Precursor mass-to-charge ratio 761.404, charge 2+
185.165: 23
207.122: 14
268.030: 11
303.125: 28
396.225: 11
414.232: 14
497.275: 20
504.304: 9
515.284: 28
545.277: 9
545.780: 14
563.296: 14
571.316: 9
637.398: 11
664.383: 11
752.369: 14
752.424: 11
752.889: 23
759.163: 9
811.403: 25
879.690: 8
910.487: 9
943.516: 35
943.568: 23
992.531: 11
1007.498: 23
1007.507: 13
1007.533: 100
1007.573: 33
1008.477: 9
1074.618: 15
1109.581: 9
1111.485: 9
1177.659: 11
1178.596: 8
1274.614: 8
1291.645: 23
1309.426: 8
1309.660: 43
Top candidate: LVSNTPVFTAM(ox)LGR
P(correct): 0.90
Other contenders: n/a
Molecular formula: C67H112N18O20S | Calculated monoisotopic mass: 1520.8021 Da | Explained intensity: 55%
Fragment assignments: 563.296 [y5] | 811.403 [y7] | 910.487 [y8] | 1007.533 [y9] | 1309.660 [y12] | 414.232 [b4] | 515.284 [b5] | 545.780 [y10-H2O++] | 1291.645 [y12-H2O] | 396.225 [b4-H2O] | 497.275 [b5-H2O] | 185.165 [a2] | 752.424 [parent-H2O++] | 752.889 [parent-NH3++] | 303.125 [internal SNT]

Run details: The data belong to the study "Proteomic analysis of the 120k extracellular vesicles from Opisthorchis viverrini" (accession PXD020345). Origin (species): Opisthorchis viverrini. Vesicles from adult fluke culture medium purified by ultracentrifugation and an iodixanol gradient; trypsin shaving, sonication cargo release, Triton/SDS membrane solubilisation; in-gel digestion (5 slices); Eksigent nanoLC C18, TripleTOF 6600, positive mode, information-dependent acquisition. Sample details: material: 120k extracellular vesicles from adult worm excretory/secretory products; medium: RPMI 1640 with 1% glucose; fraction: gel slice 5. For digestion, trypsin was used. Data were collected on TripleTOF 6600.